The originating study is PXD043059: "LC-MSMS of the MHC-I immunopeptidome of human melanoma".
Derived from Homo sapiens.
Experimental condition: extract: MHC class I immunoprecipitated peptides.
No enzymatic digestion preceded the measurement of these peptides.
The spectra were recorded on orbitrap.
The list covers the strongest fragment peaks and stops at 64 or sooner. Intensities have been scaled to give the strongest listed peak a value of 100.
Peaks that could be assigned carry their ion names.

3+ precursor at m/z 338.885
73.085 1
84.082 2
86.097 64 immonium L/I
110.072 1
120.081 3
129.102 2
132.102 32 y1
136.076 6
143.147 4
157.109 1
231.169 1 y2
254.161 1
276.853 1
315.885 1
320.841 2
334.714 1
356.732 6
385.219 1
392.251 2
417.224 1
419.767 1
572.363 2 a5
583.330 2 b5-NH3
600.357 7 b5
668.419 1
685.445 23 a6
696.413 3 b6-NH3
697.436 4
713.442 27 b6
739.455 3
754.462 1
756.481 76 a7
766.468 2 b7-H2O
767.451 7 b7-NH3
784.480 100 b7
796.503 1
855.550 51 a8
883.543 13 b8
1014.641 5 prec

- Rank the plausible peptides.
  RIRSSLAVL
Assignment confidence: 99%

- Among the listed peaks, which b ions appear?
  b5, b6, b7 and b8.

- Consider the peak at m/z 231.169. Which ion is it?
  Identity of m/z 231.169: y2 - the last 2 residues (VL), charge 1+.

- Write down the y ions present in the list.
  y1 and y2.